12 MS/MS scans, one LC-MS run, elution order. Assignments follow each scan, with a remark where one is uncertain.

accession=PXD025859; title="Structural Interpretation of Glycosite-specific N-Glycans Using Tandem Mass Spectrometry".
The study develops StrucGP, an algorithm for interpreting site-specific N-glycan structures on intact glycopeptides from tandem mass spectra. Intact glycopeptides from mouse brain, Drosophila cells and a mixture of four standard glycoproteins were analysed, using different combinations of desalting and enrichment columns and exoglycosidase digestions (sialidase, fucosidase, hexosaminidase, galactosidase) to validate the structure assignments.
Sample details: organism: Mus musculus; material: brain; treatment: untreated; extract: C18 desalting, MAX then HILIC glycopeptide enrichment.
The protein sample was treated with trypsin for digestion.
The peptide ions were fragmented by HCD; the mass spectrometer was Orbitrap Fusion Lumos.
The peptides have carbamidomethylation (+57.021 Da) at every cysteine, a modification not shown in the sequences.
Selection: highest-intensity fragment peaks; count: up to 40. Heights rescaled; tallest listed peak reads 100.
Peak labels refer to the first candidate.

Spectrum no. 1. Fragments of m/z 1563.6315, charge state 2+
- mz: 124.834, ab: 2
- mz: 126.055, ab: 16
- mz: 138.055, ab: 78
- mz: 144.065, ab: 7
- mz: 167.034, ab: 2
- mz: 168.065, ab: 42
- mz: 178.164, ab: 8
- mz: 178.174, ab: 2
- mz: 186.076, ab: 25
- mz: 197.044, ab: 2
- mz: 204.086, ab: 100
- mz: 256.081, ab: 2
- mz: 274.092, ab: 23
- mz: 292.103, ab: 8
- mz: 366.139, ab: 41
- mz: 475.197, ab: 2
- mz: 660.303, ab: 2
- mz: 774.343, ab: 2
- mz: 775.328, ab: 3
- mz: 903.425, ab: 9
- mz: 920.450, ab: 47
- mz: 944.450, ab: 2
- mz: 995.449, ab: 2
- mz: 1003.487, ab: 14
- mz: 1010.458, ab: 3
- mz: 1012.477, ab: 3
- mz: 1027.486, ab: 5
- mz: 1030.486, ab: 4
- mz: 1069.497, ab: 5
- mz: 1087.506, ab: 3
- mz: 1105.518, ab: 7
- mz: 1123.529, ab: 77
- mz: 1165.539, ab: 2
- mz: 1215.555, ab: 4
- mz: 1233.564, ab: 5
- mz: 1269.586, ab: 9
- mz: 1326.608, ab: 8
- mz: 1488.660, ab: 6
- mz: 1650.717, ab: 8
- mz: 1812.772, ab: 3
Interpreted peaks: b6 at 660.303; b7 +N at 774.343; y4-NH3 at 475.197; HexNAc fragment oxonium at 138.055; HexNAc fragment oxonium at 144.065; HexNAc-2H2O oxonium at 168.065; HexNAc-H2O oxonium at 186.076; HexNAc oxonium at 204.086; NeuAc-H2O oxonium at 274.092; NeuAc oxonium at 292.103; HexHexNAc oxonium at 366.139; Y0 at 920.450; Y1 at 1123.529; Y1+Fuc at 1269.586; Y2 at 1326.608; Y3 at 1488.660; Y4 at 1650.717; Y5 at 1812.772
ID: LSVECANK with an N-glycan of about 2206 Da, composition not settled, high, 90%

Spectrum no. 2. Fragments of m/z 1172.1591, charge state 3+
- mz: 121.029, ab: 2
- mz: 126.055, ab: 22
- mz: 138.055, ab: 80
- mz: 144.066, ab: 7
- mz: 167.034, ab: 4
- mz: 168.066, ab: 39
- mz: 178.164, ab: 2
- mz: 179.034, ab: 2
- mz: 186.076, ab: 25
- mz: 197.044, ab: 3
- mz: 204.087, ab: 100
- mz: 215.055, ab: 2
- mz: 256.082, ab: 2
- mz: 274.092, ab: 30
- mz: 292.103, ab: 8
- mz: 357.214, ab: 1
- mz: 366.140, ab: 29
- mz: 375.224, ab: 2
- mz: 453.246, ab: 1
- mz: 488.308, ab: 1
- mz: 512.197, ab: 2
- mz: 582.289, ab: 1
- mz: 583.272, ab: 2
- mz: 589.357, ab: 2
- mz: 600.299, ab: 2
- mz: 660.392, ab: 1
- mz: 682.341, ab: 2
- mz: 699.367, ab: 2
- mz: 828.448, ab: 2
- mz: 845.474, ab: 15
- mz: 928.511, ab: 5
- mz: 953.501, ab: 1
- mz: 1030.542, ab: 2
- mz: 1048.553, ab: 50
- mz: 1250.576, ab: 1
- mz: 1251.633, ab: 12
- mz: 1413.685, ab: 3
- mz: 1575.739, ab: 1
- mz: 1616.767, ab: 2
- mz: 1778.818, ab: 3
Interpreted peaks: y3 +EVK at 375.224; y4 +I at 488.308; y5 +T at 589.357; y6 +A at 660.392; b6 at 600.299; b7 +V at 699.367; y3-H2O at 357.214; b5-H2O at 453.246; b6-H2O at 582.289; b6-NH3 at 583.272; b7-NH3 at 682.341; HexNAc fragment oxonium at 138.055; HexNAc fragment oxonium at 144.066; HexNAc-2H2O oxonium at 168.066; HexNAc-H2O oxonium at 186.076; HexNAc oxonium at 204.087; NeuAc-H2O oxonium at 274.092; NeuAc oxonium at 292.103; HexHexNAc oxonium at 366.140; HexHexNAcFuc oxonium at 512.197; Y0 at 845.474; Y1 at 1048.553; Y2 at 1251.633; Y3 at 1413.685; Y4 at 1575.739
ID: AN(+2668.97)ATIEVK, high, 90%
Formula: C139H232N18O85
Error: +4.8 ppm
Matched intensity: 88%

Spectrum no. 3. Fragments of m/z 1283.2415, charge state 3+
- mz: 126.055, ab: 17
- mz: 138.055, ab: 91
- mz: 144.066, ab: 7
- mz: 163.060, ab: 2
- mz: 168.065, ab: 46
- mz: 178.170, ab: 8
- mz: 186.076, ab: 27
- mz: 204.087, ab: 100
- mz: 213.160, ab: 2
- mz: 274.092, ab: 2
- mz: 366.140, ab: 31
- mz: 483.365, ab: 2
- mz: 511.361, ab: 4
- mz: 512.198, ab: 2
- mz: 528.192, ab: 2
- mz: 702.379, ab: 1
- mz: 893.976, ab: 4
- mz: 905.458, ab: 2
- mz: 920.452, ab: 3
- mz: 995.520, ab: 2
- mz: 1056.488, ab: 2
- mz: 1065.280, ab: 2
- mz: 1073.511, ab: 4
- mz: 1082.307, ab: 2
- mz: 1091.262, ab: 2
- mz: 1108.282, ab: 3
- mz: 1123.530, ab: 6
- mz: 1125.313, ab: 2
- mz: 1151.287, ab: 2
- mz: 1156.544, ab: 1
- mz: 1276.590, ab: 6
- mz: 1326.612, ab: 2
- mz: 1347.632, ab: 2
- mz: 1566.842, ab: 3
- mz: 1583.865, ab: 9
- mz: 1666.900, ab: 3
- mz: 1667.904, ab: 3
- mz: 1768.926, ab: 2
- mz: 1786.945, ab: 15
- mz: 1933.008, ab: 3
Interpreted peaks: no ion series assigned
ID: no peptide assigned

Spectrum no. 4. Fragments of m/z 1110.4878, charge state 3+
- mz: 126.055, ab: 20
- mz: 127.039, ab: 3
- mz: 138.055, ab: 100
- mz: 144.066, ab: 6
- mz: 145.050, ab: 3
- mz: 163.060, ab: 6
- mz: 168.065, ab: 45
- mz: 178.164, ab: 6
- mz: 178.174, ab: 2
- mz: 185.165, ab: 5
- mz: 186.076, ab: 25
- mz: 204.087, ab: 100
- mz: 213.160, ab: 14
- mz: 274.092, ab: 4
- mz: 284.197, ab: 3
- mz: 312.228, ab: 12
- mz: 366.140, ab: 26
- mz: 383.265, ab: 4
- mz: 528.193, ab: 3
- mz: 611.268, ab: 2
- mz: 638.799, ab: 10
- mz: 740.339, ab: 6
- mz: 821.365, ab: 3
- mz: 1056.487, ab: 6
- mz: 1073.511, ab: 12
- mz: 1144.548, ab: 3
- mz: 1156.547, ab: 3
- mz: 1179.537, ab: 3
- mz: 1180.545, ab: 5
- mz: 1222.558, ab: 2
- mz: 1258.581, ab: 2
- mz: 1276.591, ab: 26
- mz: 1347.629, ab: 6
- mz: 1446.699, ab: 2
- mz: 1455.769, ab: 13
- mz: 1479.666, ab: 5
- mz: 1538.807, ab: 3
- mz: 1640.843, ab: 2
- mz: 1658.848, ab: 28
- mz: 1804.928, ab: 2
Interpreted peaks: y10 at 1073.511; y11 +A at 1144.548; b2 +VL at 213.160; b3 +V at 312.228; b4 +A at 383.265; y10-NH3 at 1056.487; a2 at 185.165; HexNAc fragment oxonium at 138.055; HexNAc fragment oxonium at 144.066; HexNAc-2H2O oxonium at 168.065; HexNAc-H2O oxonium at 186.076; HexNAc oxonium at 204.087; HexHexNAc oxonium at 366.140; Hex2HexNAc oxonium at 528.193; Y0 at 1455.769; Y1 at 1658.848; int(LVA) at 284.197; int(PPSEEA) at 611.268
ID: VLVAPPSEEANTTK with an N-glycan of about 1874 Da, composition not settled, high, 90%

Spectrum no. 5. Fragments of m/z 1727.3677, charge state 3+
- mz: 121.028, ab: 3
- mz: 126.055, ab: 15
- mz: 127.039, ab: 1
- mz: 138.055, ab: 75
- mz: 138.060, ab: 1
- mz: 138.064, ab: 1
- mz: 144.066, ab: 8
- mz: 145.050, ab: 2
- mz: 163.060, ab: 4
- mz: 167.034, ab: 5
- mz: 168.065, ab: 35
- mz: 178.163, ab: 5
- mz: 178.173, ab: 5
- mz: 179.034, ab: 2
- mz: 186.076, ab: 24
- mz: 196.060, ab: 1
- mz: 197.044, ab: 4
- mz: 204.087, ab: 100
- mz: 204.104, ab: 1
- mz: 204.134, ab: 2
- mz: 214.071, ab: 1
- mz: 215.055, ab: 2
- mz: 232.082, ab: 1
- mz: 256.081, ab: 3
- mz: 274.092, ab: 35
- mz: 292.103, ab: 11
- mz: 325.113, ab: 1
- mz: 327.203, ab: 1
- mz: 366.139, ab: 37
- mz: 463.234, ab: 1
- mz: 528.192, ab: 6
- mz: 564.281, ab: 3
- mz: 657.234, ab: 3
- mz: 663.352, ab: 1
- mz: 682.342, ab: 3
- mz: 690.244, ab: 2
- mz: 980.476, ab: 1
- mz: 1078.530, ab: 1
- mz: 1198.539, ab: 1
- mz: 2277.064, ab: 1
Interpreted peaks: no ion series assigned
ID: no confident match

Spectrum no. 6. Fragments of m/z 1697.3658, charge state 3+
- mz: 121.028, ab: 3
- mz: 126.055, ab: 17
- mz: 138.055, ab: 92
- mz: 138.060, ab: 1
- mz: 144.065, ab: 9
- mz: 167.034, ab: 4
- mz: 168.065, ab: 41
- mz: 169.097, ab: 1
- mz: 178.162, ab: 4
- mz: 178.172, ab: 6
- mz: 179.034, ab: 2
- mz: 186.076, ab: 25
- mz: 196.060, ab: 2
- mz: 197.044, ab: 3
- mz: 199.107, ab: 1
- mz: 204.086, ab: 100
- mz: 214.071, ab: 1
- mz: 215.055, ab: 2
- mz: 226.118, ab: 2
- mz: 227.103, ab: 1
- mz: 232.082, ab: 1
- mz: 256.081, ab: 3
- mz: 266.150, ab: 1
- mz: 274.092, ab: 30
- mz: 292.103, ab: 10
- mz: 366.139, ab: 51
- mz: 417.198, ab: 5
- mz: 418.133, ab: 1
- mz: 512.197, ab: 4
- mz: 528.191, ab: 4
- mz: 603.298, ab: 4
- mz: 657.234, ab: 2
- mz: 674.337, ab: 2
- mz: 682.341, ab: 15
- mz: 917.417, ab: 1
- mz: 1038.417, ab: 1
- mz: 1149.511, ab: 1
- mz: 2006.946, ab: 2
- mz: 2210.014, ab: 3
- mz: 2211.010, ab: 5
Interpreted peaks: y5 at 603.298; y6 +A at 674.337; y8 +NE at 917.417; y10 +TM at 1149.511; HexNAc fragment oxonium at 138.055; HexNAc fragment oxonium at 144.065; HexNAc-2H2O oxonium at 168.065; HexNAc-H2O oxonium at 186.076; HexNAc oxonium at 204.086; NeuAc-H2O oxonium at 274.092; NeuAc oxonium at 292.103; HexHexNAc oxonium at 366.139; HexHexNAcFuc oxonium at 512.197; Hex2HexNAc oxonium at 528.191; HexHexNAcNeuAc oxonium at 657.234; Y0 at 2006.946; Y1 at 2210.014; int(AP) at 169.097; int(PE-CO) at 199.107; int(PE) at 227.103; Y1 iso1 at 2211.010
ID: AVISMLNETMNEAPEETK, glycosylated (about 3082 Da of glycan, composition uncertain), taking the precursor as the M+1 isotope peak, high, 90%

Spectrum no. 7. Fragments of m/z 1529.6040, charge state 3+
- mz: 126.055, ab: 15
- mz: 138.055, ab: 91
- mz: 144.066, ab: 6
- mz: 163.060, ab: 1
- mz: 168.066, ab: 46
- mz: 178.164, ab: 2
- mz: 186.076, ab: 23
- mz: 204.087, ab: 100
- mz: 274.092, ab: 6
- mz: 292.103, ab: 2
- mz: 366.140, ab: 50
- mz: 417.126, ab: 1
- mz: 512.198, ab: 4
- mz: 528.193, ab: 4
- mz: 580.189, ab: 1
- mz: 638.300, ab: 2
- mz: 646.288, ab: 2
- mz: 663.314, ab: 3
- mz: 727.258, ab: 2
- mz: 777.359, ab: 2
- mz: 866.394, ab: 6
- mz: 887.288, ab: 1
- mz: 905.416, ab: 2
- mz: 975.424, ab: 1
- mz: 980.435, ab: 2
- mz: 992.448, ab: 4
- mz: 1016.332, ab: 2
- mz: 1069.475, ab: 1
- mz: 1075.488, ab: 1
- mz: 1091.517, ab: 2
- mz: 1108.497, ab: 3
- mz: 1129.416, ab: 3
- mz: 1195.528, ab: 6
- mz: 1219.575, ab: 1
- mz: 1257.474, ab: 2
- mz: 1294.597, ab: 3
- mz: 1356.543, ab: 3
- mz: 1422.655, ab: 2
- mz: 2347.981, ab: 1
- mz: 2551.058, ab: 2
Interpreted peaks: y6 at 663.314; y7 +N at 777.359; y9 +GA at 905.416; y10 +S at 992.448; y11 +V at 1091.517; y12 +Q at 1219.575; b4 at 417.126; b5 +Y at 580.189; b6 +F at 727.258; b7 +C at 887.288; b8 +E at 1016.332; b9 +L at 1129.416; b10 +Q at 1257.474; b11 +V at 1356.543; y6-NH3 at 646.288; y10-NH3 at 975.424; HexNAc fragment oxonium at 138.055; HexNAc fragment oxonium at 144.066; HexNAc-2H2O oxonium at 168.066; HexNAc-H2O oxonium at 186.076; HexNAc oxonium at 204.087; HexHexNAc oxonium at 366.140; HexHexNAcFuc oxonium at 512.198; Hex2HexNAc oxonium at 528.193; Y0 at 2347.981; Y1 at 2551.058
ID: DEGDYFCELQVSGANPMSSNK plus an N-glycan near 2239 Da; its composition is open, high, 90%

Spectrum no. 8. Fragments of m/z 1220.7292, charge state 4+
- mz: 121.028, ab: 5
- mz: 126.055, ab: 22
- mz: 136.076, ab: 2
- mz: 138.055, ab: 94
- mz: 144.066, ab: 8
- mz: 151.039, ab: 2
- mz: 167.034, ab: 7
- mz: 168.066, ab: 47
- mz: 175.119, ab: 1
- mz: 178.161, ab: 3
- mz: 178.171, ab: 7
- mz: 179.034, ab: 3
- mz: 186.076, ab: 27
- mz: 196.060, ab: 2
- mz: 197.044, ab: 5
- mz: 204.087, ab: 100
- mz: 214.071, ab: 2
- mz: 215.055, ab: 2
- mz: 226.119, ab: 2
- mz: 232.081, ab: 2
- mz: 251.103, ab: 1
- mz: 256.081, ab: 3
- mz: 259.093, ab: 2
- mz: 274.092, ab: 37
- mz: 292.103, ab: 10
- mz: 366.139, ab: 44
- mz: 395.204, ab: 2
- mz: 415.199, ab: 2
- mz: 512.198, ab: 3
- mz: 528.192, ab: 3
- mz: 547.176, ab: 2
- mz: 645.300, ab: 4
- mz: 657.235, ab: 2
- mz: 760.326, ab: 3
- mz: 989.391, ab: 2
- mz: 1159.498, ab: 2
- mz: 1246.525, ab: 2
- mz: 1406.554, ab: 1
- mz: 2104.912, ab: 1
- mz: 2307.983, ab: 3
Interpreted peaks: y1 +R at 175.119; y3 +GY at 395.204; y5 +SY at 645.300; y6 +D at 760.326; y8 +ND at 989.391; y10 +GL at 1159.498; y11 +S at 1246.525; y12 +C at 1406.554; b3 +LDW at 415.199; HexNAc fragment oxonium at 138.055; HexNAc fragment oxonium at 144.066; HexNAc-2H2O oxonium at 168.066; HexNAc-H2O oxonium at 186.076; HexNAc oxonium at 204.087; NeuAc-H2O oxonium at 274.092; NeuAc oxonium at 292.103; HexHexNAc oxonium at 366.139; HexHexNAcFuc oxonium at 512.198; Hex2HexNAc oxonium at 528.192; HexHexNAcNeuAc oxonium at 657.235; Y0 at 2104.912; Y1 at 2307.983; int(SY) at 251.103; Imm-Y at 136.076
ID: LDWLGNCSGLNDDSYGYR with an N-glycan of about 2774 Da, composition not settled, taking the precursor as the M+1 isotope peak, high, 90%

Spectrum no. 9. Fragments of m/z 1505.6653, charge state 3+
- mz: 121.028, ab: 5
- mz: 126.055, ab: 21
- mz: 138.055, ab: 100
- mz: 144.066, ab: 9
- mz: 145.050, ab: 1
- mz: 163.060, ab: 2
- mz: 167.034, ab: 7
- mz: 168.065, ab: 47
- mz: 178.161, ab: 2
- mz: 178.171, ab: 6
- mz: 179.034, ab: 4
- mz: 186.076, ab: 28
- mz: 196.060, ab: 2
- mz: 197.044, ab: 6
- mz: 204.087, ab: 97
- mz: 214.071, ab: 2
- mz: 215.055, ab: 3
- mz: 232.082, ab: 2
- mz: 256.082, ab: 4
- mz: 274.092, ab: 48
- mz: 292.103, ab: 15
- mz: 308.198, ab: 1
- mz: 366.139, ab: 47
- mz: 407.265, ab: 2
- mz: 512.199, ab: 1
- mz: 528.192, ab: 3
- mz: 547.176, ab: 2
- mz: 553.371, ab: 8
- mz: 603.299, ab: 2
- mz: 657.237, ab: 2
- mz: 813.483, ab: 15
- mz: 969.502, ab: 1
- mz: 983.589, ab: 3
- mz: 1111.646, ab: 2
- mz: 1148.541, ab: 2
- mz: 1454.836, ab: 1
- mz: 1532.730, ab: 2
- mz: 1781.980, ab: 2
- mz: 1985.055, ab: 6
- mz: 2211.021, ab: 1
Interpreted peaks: y9 at 813.483; y11 +GI at 983.589; y12 +Q at 1111.646; b9 at 969.502; HexNAc fragment oxonium at 138.055; HexNAc fragment oxonium at 144.066; HexNAc-2H2O oxonium at 168.065; HexNAc-H2O oxonium at 186.076; HexNAc oxonium at 204.087; NeuAc-H2O oxonium at 274.092; NeuAc oxonium at 292.103; HexHexNAc oxonium at 366.139; HexHexNAcFuc oxonium at 512.199; Hex2HexNAc oxonium at 528.192; HexHexNAcNeuAc oxonium at 657.237; Y0 at 1781.980; Y1 at 1985.055
ID: NNVTEIQGIPGAASGLIK plus an N-glycan near 2733 Da; its composition is open, high, 90%

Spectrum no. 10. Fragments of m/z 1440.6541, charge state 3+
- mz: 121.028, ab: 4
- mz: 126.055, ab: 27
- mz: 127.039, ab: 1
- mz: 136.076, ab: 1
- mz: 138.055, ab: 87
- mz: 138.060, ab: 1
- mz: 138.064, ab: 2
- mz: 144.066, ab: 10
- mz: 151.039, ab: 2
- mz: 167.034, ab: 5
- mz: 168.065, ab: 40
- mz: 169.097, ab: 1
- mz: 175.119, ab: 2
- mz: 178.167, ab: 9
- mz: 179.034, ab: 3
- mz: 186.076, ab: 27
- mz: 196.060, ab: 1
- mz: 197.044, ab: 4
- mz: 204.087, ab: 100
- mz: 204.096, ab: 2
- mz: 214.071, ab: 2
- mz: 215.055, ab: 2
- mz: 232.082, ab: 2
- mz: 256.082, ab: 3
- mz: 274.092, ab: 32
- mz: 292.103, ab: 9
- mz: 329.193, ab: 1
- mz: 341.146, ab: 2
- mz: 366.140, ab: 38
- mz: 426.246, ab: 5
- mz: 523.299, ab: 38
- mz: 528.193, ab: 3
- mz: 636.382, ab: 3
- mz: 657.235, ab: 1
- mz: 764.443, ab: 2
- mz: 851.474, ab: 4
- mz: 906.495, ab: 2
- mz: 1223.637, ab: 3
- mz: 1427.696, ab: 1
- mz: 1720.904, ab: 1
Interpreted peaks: no ion series assigned
ID: unassigned

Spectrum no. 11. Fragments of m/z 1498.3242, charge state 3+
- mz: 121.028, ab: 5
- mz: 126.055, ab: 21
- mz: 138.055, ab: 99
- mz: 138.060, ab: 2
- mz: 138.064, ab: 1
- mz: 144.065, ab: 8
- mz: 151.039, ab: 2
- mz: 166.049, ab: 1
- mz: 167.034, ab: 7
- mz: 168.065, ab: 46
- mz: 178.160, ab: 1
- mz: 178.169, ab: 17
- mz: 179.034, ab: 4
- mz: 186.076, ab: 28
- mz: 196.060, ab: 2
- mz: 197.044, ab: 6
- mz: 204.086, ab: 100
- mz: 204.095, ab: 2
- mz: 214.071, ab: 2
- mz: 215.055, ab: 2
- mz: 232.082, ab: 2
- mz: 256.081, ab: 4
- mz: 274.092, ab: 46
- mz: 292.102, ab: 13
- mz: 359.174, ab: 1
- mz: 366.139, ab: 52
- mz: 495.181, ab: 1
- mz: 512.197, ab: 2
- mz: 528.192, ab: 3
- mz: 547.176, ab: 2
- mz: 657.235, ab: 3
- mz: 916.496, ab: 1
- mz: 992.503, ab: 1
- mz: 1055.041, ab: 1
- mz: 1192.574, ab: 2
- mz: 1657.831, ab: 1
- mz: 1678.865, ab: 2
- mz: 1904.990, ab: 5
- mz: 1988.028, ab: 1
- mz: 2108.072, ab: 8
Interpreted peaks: b3 +LMN at 359.174; b8 at 916.496; b14 at 1657.831; HexNAc fragment oxonium at 138.055; HexNAc fragment oxonium at 144.065; HexNAc-2H2O oxonium at 168.065; HexNAc-H2O oxonium at 186.076; HexNAc oxonium at 204.086; HexHexNAc oxonium at 366.139; HexHexNAcFuc oxonium at 512.197; Hex2HexNAc oxonium at 528.192; Y0 at 1904.990; Y1 at 2108.072
ID: LMNAPLYLAEWQNITK with an N-glycan of about 2588 Da, composition not settled, high, 90%

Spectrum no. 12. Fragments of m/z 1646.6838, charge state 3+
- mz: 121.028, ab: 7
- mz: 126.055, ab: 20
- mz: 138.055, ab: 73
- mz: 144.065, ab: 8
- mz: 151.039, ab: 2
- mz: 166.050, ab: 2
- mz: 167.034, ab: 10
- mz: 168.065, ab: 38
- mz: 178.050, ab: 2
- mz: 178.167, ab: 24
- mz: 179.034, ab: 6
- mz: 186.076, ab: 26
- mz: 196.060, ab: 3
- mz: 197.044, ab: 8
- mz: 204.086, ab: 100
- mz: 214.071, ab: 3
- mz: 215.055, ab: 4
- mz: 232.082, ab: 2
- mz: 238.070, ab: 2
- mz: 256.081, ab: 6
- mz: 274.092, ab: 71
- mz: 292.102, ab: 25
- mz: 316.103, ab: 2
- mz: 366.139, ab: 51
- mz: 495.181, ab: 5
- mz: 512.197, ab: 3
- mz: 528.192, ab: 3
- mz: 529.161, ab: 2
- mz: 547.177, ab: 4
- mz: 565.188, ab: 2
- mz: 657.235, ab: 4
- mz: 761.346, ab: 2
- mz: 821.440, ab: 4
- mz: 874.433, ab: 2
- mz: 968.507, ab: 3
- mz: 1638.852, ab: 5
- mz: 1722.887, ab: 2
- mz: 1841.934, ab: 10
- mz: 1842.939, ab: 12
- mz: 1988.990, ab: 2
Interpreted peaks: no ion series assigned
ID: no confident match